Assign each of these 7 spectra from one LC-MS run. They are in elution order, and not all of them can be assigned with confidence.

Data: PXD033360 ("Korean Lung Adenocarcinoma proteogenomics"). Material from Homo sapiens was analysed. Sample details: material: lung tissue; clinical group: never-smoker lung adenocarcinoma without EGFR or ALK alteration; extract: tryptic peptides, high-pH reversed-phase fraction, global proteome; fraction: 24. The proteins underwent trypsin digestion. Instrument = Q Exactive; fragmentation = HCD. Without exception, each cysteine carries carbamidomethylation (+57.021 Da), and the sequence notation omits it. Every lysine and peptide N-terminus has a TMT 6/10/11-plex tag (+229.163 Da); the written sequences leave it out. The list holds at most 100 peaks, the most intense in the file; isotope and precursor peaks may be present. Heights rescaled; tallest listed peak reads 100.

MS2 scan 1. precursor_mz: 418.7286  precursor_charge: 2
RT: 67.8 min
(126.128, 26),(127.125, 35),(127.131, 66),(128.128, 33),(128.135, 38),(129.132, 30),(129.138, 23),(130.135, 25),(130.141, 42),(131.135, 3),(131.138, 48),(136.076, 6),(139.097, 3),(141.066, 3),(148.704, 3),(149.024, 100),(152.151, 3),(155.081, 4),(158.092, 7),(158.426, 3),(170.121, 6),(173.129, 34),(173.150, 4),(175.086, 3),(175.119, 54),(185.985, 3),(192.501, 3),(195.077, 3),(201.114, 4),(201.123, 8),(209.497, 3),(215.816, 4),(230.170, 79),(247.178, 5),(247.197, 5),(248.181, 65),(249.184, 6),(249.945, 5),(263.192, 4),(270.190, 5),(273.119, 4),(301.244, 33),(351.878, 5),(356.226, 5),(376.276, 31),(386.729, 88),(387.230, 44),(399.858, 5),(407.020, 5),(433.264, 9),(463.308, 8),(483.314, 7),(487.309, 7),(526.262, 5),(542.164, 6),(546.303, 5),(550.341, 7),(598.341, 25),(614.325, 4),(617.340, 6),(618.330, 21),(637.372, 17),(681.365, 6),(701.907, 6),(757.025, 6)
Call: no peptide assigned
Neutral mass: 835.443 Da

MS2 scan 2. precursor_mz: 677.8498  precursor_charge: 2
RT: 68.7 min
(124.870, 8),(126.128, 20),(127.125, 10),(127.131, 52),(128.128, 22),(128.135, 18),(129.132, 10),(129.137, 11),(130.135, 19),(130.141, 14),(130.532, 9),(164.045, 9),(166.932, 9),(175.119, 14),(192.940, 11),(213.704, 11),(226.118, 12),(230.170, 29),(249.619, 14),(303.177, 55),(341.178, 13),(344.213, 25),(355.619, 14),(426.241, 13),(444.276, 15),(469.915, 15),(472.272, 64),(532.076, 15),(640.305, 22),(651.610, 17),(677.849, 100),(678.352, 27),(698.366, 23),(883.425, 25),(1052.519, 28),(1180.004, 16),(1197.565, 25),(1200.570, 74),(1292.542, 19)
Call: NQPEPQEQR (favoured)
Neutral mass: 1353.685 Da
Ion assignments: 677.849 precursor++, 472.272 b2, 303.177 y2, 127.131 tag reporter, 230.170 whole tag, 1052.519 b7, 678.352 precursor++ iso1, 883.425 y7, 344.213 b1, 698.366 b4, 128.128 tag reporter, 640.305 y5-NH3, 126.128 tag reporter, 130.135 tag reporter, 128.135 tag reporter, 444.276 a2, 175.119 y1, 130.141 tag reporter, 226.118 int QP, 129.137 tag reporter, 127.125 tag reporter, 129.132 tag reporter

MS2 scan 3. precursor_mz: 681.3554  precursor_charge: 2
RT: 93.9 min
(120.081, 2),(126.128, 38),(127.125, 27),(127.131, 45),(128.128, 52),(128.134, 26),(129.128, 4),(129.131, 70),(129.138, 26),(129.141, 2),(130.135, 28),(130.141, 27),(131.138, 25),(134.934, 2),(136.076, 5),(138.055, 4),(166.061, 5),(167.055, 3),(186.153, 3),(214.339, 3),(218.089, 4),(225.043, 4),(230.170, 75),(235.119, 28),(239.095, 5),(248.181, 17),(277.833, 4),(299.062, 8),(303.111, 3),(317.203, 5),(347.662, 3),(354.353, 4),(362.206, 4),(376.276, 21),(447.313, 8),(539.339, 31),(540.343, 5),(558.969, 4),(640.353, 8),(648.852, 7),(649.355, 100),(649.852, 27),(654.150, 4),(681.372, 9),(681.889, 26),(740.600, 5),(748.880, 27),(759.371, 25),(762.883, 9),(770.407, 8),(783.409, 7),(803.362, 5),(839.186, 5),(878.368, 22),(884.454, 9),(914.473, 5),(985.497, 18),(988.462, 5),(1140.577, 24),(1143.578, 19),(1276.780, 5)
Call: M[Oxidation]TTEDYK (probable)
Modified residues: oxidation on M1
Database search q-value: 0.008
Neutral mass: 1360.696 Da
Ion assignments: 649.355 precursor-CH4SO++, 230.170 whole tag, 129.131 tag reporter, 128.128 tag reporter, 127.131 tag reporter, 126.128 tag reporter, 539.339 y2, 130.135 tag reporter, 649.852 precursor-CH4SO++ iso1, 130.141 tag reporter, 127.125 tag reporter, 129.138 tag reporter, 128.134 tag reporter, 131.138 tag reporter, 759.371 b5-CH4SO, 376.276 y1, 985.497 y6, 884.454 y5, 783.409 y4, 540.343 y2 iso1, 136.076 imm(Y), 129.128 tag reporter, 129.141 tag reporter

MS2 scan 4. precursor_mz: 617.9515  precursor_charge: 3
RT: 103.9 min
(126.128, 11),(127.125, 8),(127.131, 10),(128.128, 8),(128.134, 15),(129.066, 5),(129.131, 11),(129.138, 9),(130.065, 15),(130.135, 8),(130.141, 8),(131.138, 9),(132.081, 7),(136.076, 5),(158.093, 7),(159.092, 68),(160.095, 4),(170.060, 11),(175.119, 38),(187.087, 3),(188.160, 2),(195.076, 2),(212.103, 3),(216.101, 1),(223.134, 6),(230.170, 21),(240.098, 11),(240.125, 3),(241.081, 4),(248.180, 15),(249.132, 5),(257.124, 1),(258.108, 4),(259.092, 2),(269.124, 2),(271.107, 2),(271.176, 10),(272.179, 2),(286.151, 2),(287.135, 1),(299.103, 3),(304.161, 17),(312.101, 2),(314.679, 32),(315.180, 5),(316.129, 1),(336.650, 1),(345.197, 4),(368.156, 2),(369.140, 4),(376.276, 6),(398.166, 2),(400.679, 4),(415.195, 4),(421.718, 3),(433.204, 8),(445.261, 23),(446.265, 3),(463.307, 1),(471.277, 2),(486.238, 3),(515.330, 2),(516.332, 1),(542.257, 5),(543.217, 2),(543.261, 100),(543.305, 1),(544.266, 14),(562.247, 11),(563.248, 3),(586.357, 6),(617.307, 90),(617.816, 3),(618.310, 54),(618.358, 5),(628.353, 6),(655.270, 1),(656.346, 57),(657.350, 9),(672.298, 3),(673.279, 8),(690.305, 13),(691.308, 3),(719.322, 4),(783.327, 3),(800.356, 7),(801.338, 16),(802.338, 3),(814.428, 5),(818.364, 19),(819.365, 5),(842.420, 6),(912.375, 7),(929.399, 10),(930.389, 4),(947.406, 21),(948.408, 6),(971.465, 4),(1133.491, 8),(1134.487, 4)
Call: no confident match
Neutral mass: 1850.833 Da

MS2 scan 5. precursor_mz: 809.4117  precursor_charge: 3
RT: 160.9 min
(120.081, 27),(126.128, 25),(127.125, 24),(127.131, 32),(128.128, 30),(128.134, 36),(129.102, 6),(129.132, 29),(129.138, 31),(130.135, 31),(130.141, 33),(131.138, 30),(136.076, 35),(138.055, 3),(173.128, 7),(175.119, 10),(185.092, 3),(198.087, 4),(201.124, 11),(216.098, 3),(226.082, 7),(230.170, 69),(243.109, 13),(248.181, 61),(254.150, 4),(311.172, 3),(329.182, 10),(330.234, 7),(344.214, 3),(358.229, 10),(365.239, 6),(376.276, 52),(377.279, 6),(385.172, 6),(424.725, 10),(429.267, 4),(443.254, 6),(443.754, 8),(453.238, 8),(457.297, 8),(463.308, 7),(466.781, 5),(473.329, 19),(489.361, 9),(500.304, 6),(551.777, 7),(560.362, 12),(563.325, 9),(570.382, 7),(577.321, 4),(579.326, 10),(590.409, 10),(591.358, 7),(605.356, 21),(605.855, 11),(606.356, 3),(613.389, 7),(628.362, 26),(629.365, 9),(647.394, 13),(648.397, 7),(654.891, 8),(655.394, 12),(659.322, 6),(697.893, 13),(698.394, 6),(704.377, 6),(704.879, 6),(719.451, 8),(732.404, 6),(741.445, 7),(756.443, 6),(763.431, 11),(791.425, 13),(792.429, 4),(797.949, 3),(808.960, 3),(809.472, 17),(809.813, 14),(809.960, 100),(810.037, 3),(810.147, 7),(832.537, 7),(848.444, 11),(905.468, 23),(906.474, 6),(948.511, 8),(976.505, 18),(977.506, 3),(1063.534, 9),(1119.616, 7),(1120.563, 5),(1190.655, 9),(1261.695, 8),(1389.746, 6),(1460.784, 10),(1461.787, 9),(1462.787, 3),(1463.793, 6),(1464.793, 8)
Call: unknown
Neutral mass: 2425.213 Da

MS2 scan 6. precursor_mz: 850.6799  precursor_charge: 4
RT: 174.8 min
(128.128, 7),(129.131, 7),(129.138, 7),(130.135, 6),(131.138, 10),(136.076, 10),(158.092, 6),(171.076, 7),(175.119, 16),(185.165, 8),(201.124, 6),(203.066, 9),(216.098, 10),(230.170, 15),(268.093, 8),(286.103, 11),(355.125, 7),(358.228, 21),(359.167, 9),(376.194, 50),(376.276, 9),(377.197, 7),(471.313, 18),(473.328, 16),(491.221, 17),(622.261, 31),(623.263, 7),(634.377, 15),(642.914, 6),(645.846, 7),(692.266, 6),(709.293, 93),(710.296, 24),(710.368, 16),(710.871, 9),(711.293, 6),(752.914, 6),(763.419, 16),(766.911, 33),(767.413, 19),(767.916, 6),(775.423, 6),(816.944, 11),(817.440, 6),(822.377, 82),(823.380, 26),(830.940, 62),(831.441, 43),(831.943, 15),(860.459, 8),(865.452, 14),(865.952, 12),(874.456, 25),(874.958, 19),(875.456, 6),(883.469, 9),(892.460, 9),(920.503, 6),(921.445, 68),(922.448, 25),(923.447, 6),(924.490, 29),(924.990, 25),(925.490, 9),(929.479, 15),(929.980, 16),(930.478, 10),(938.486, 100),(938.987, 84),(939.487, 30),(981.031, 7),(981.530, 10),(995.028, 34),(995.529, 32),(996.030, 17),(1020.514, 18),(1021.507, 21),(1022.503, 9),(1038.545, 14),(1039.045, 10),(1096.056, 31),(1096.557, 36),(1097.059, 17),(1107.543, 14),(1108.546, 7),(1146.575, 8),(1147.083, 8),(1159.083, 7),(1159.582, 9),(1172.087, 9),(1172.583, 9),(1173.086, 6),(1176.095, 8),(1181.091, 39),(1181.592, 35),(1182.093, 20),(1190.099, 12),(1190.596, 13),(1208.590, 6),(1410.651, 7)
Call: none found
Neutral mass: 3398.690 Da

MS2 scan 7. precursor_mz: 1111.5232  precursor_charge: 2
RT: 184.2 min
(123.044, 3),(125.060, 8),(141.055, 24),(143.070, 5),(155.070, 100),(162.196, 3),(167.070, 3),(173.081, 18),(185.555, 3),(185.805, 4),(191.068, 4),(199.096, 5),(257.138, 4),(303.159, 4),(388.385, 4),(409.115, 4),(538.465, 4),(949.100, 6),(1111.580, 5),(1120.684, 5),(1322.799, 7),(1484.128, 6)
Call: no reliable match
Neutral mass: 2221.032 Da